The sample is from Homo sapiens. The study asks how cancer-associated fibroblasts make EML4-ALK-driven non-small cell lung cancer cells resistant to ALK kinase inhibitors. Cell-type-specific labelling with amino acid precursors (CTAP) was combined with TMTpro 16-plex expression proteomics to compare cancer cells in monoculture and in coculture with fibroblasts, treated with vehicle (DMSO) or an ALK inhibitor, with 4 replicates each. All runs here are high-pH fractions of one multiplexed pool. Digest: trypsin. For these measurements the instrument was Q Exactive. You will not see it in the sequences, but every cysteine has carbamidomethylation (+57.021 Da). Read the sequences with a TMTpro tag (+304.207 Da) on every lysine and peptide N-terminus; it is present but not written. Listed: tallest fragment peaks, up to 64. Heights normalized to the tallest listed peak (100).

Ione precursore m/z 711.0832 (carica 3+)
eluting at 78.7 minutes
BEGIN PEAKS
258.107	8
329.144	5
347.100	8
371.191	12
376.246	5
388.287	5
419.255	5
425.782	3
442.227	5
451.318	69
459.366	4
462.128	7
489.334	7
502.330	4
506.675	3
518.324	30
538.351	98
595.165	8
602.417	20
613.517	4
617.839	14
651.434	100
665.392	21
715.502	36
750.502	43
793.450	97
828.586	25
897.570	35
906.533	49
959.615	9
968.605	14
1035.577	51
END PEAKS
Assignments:
| m/z | ion |
|---|---|
| 258.11 | internal EQ |
| 329.14 | internal EQA |
| 371.19 | internal QLE |
| 419.26 | b1 |
| 442.23 | internal LEQA |
| 451.32 | y1 |
| 518.32 | b2 |
| 538.35 | y2 |
| 651.43 | y3 |
| 665.39 | b3 |
| 750.50 | y4 |
| 793.45 | b4 |
| 897.57 | y5 |
| 906.53 | b5 |
| 968.61 | y6 |
| 1035.58 | b6 |
Sequences that fit: {"NVFQLEQAFVLSK": "very strong"}
Monoisotopic mass: 2130.2334 Da
Bonds covered: 12 of 12
Source protein: Alpha-N-acetylglucosaminidase (NAGLU, P54802)
Residues: 700-712
Neutral mass: 2130.228 Da
Residues the ladder does not order: none